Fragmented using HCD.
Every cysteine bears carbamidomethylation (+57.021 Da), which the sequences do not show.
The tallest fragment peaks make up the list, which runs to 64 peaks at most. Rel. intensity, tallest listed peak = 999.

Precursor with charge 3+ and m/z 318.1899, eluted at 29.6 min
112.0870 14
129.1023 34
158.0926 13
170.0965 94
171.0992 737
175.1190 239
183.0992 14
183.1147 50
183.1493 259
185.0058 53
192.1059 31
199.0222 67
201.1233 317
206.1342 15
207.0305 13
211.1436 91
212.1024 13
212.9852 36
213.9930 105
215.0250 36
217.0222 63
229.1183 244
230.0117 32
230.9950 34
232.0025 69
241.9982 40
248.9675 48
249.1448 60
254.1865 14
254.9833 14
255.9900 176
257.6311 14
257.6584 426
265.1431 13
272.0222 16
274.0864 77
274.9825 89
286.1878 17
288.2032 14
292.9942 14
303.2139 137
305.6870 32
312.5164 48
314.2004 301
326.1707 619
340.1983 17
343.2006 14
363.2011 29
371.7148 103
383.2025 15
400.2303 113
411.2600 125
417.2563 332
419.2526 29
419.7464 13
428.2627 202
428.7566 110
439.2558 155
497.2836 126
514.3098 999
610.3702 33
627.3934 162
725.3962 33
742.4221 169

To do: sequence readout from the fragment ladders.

A precursor at m/z 318.1899 with charge 3+ means a neutral mass of 951.548 Da.

y series, C-terminal residue first, counted from water plus a proton (19.018):
y1 175.1190: +156.1012 = R
y2 303.2139: +128.0949 = K
y3 417.2563: +114.0424 = N
y4 514.3098: +97.0535 = P
y5 627.3934: +113.0836 = L/I
y6 742.4221: +115.0287 = D
From the final y ion to the full peptide (MH+): 210.13 = a gap that may be L/I + P (this step gives no order)

b series, reading in from the N-terminus, initial value a proton (1.007):
b2 211.1436: +210.1363 = a gap that may be L/I + P (this step gives no order)
b3 326.1707: +115.0271 = D
b4 439.2558: +113.0851 = L/I

The steps fix [gap 210.1363]DLPNKR, where a mass stands for residues that they leave open. L = Leu or Ile.

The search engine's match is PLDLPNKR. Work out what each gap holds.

210.1363 Da is PL, whose residues add up to 210.137.
The whole peptide comes to 951.550 Da, against 951.548 measured.

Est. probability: 0.99
Fragment ions: 175.1190 is y1 +R; 303.2139 is y2 +K; 417.2563 is y3 +N; 514.3098 is y4 +P; 257.6584 is y4 2+; 627.3934 is y5 +L; 314.2004 is y5 2+; 742.4221 is y6 +D; 371.7148 is y6 2+; 211.1436 is b2 +PL; 326.1707 is b3 +D; 439.2558 is b4 +L; 158.0926 is y1-NH3; 286.1878 is y2-NH3; 400.2303 is y3-NH3; 497.2836 is y4-NH3; 249.1448 is y4-NH3 2+; 610.3702 is y5-NH3; 305.6870 is y5-NH3 2+; 725.3962 is y6-NH3; 363.2011 is y6-NH3 2+; 419.2526 is y7-H2O 2+; 419.7464 is y7-NH3 2+; 183.1493 is a2; 411.2600 is a4; 312.5164 is prec-NH3 3+; 201.1233 is LD-CO internal; 212.1024 is PN internal; 229.1183 is LD internal; 340.1983 is PNK internal; 112.0870 is imm(R-NH3)